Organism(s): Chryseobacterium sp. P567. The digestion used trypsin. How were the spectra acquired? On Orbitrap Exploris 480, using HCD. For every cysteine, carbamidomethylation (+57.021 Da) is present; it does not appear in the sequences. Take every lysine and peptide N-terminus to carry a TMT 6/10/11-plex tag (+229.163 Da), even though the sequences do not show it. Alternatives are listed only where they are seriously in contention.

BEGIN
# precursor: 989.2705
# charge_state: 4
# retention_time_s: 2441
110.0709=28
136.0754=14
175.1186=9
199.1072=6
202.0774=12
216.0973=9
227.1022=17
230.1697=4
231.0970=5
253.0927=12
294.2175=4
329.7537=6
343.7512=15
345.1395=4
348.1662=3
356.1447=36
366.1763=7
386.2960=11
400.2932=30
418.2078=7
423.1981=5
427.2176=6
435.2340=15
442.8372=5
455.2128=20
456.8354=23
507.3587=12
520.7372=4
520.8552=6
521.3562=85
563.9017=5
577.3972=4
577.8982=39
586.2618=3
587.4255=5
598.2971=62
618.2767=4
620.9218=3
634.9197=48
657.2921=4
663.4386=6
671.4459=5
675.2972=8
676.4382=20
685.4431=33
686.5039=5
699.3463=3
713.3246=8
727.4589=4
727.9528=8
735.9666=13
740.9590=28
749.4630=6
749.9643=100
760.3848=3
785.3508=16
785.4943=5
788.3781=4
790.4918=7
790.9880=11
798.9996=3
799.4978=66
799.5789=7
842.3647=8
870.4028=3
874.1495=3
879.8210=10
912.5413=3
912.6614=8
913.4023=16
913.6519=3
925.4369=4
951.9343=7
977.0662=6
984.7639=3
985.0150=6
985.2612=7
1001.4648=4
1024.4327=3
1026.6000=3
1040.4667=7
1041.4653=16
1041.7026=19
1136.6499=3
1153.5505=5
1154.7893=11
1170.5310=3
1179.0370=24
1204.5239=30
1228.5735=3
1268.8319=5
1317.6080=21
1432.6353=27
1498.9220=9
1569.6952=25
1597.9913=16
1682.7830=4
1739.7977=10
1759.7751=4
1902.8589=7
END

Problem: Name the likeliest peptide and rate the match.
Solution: {"KVIIEINTEVPEEVYGIHDIYQAEDYPYR": "99%"}

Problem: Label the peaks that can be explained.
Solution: {"b9^2": 749.9643, "b5^2": 521.3562, "b10^2": 799.4978, "y4": 598.2971, "b7^2": 634.9197, "b6^2": 577.8982, "int PEE": 356.1447, "b8^2": 685.4431, "y9": 1204.5239, "b3^2": 400.2932, "Imm-H": 110.0709, "b9-H2O^2": 740.9590, "y11": 1432.6353, "y12": 1569.6952, "y19^2": 1179.0370, "b4^2": 456.8354, "y10": 1317.6080, "b8-H2O^2": 676.4382, "int EVPE": 455.2128, "b5": 1041.7026, "int PE": 227.1022, "y12^2": 785.3508, "y7": 913.4023, "y8": 1041.4653, "b10": 1597.9913, "y3": 435.2340, "b2^2": 343.7512, "Imm-Y": 136.0754, "int HD": 253.0927, "b6": 1154.7893, "b10-NH3^2": 790.9880, "y14": 1739.7977, "b19^3": 879.8210, "b9": 1498.9220, "y1": 175.1186, "int NT": 216.0973, "b4": 912.6614, "y6": 842.3647, "y5": 713.3246, "int PEEVYG": 675.2972, "b10-H2O^2": 790.4918, "int IHD": 366.1763, "y3-NH3": 418.2078, "y15^2": 951.9343, "prec-NH3^4 M+1": 985.2612, "b3": 799.5789, "y15": 1902.8589, "b13^2": 977.0662, "int TEVP": 427.2176, "prec-NH3^4": 985.0150, "int PE-CO": 199.1072, "int GIHD": 423.1981, "b1": 587.4255, "b7": 1268.8319, "int TE": 231.0970, "y16^2": 1001.4648, "int PEEVY": 618.2767, "intact tag": 230.1697, "int NTE": 345.1395, "b1^2": 294.2175, "y13": 1682.7830, "y20^2": 1228.5735, "y14^2": 870.4028, "b12^2": 912.5413, "y8-NH3": 1024.4327, "b14^2": 1026.6000, "b16^2": 1136.6499, "prec-H2O^4": 984.7639, "y19-NH3^2": 1170.5310}

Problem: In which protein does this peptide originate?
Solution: Succinate CoA transferase (EG352_20265, A0AAD0YZE8, Chryseobacterium indologenes), residues 158 to 186; the same sequence is also encoded elsewhere (other genes: 1).

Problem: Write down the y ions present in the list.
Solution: y1, y3, y4, y5, y6, y7, y8, y9, y10, y11, y12, y13, y14, y15, y16, y19 and y20.